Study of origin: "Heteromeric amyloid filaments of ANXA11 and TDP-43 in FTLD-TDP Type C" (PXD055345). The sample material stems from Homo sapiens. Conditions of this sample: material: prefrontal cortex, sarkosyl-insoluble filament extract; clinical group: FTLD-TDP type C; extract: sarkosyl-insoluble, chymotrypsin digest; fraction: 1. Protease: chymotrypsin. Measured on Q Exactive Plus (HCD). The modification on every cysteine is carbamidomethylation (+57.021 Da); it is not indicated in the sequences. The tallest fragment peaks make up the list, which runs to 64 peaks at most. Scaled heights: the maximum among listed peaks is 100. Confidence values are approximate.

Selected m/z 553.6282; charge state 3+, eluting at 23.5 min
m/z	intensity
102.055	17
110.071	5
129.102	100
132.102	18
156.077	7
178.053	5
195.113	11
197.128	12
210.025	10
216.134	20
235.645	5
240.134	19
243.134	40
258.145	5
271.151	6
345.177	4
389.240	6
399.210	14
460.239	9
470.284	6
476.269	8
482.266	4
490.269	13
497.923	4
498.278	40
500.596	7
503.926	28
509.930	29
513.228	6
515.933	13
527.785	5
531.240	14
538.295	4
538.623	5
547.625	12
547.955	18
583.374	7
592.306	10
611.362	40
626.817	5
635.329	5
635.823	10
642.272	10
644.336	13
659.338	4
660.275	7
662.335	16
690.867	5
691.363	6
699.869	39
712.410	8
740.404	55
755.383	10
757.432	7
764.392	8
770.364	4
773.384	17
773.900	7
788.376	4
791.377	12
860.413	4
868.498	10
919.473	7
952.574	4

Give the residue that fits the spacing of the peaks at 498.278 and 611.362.
With a residue mass of 113.084, leucine or isoleucine (L/I) matches the gap of 113.084.

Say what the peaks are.
132.102 (y1 +L) | 389.240 (y3 +KE) | 476.269 (y4 +S) | 662.335 (y6 +GE) | 791.377 (y7 +E) | 919.473 (y8 +K) | 460.239 (y8++) | 271.151 (b2 +NR) | 399.210 (b3 +Q) | 498.278 (b4 +V) | 611.362 (b5 +L) | 740.404 (b6 +E) | 868.498 (b7 +K) | 527.785 (b9++ +EG) | 592.306 (b10++ +E) | 635.823 (b11++ +S) | 699.869 (b12++ +K) | 764.392 (b13++ +E) | 243.134 (y2-H2O) | 490.269 (b8-H2O++) | 626.817 (b11-H2O++) | 690.867 (b12-H2O++) | 691.363 (b12-NH3++) | 755.383 (b13-H2O++) | 470.284 (a4) | 712.410 (a6) | 547.625 (precursor-H2O+++) | 547.955 (precursor-NH3+++) | 216.134 (int SK) | 240.134 (int EK-H2O) | 258.145 (int EK) | 345.177 (int ESK) | 102.055 (E immonium)

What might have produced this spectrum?
NRQVLEKEGESKEL
Estimated confidence: confident, 99%
Other candidates: none

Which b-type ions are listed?
b2, b3, b4, b5, b6, b7, b9, b10, b11, b12 and b13.

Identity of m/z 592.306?
m/z 592.306 represents b10++, namely the first 10 residues (NRQVLEKEGE), charge 2+.

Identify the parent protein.
Nuclear mitotic apparatus protein 1 (NUMA1, Q14980), residues 1238 to 1251.